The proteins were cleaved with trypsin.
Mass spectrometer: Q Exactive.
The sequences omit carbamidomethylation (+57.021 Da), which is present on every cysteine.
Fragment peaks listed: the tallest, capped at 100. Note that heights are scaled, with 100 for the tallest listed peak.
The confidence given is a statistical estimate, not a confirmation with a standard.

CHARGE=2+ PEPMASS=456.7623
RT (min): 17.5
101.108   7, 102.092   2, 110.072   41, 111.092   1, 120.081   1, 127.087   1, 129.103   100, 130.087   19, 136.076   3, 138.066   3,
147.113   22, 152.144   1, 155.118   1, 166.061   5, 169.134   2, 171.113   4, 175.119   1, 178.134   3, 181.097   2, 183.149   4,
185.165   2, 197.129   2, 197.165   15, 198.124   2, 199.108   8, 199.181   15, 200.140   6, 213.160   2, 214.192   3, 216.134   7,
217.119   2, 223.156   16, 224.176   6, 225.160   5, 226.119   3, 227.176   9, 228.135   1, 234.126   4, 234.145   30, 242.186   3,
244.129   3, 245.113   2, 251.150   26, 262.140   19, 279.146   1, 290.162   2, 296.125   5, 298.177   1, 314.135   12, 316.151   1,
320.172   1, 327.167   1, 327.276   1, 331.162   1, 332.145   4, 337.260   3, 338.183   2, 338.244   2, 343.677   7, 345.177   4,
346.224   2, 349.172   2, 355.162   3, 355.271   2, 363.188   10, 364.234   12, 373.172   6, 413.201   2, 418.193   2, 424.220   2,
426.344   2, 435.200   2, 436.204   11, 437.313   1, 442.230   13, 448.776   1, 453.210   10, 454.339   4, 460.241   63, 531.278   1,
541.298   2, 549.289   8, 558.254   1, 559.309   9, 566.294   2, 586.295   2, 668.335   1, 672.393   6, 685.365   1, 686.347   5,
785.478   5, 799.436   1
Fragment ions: y1 +K = 147.113; y2 +S = 234.145; y3 +D = 349.172; y4 +S = 436.204; y5 +L = 549.289; y6 +H = 686.347; y6 2+ = 343.677; y7 +L = 799.436; b2 +IL = 227.176; b3 +H = 364.234; y1-H2O = 129.103; y1-NH3 = 130.087; y2-H2O = 216.134; y2-NH3 = 217.119; y3-H2O = 331.162; y3-NH3 = 332.145; y4-H2O = 418.193; y5-H2O = 531.278; y6-H2O = 668.335; b3-H2O = 346.224; a2 = 199.181; internal LSD = 316.151; internal HLS-H2O = 320.172; internal HLS = 338.183; internal HLSD = 453.210; immonium K = 101.108; immonium H = 110.072
Best candidate: ILHLSDSK
Assignment confidence: 99%
Elemental formula: C40H69N11O13
Explained intensity: 49%
Bonds covered: 7 of 7
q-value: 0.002
Probable second peptide in the scan: KLIVPTDK (2+), giving b2 = 242.186; y2 = 262.140; b3 = 355.271; y3 = 363.188; b4 = 454.339; y4 = 460.241; y5 = 559.309; y6 = 672.393; y7 = 785.478